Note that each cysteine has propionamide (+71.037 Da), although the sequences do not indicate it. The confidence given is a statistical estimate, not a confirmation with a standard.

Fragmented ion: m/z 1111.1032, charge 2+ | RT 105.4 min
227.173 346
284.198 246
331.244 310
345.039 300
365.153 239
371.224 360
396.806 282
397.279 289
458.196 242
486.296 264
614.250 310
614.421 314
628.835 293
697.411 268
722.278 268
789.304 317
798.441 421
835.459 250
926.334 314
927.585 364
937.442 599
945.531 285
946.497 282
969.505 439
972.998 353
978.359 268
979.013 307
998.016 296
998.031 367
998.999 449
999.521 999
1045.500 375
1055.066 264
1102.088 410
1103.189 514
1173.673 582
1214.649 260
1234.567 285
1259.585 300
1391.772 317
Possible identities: {"IIGINGDFFAN[Deamidated]MVVDAVLAIK": "15%", "IIGIN[Deamidated]GDFFANMVVDAVLAIK": "15%"}
Peak annotations (best match):
b2 227.173
b3 284.198
b4 397.279
y6 614.421
y9 927.585
y18^2 969.505
y19^2 998.016
p-H2O^2 1102.088
y11 1173.673
y13 1391.772

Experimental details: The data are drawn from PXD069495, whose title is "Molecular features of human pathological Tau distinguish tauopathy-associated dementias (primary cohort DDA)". Species of origin: Homo sapiens. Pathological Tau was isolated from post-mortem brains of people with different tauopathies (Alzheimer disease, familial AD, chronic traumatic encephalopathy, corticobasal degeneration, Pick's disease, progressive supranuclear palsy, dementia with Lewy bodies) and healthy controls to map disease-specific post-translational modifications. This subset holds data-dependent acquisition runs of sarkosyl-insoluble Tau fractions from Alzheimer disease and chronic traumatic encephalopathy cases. The sample: material: cerebral cortex; clinical group: Alzheimer disease; extract: sarkosyl-insoluble fraction. Proteins were digested with trypsin. Instrument: timsTOF Pro.